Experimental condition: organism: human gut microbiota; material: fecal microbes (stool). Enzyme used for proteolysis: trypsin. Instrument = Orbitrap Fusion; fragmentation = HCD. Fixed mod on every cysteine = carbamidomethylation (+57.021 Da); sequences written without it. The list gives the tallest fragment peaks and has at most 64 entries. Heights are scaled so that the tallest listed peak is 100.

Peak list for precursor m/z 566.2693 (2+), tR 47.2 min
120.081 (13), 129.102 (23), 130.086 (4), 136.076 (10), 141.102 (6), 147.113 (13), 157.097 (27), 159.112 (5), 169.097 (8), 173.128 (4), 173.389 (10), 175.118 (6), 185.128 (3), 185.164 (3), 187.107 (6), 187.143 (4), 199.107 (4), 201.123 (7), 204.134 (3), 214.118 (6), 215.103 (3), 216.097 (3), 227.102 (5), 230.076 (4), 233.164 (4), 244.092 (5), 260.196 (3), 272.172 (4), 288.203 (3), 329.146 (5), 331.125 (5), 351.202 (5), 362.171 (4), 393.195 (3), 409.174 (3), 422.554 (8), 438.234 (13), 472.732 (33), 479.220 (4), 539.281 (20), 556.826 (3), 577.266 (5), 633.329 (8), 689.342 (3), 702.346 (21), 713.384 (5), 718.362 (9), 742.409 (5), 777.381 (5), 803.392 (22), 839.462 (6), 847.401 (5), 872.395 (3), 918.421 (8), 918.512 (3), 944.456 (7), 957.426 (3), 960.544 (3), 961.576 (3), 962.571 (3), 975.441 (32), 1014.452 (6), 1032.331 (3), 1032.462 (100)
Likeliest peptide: VGGDTYTSGFK
Probability: 0.99
Mods: none | Chemical formula: C50H74N12O18 | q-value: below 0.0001 | Neutral mass: 1130.524 Da
Peak assignments: imm(F) at 120.081 | a2 at 129.102 | y1-NH3 at 130.086 | imm(Y) at 136.076 | y1 at 147.113 | b2 at 157.097 | b3 at 214.118 | GGD internal at 230.076 | b4 at 329.146 | GGDT internal at 331.125 | y3 at 351.202 | y7-H2O 2+ at 393.195 | YTSG internal at 409.174 | y4 at 438.234 | y9-H2O 2+ at 479.220 | y5 at 539.281 | y6 at 702.346 | y7 at 803.392 | y8 at 918.421 | y9-H2O at 957.426 | y9 at 975.441 | y10-H2O at 1014.452 | y10 at 1032.462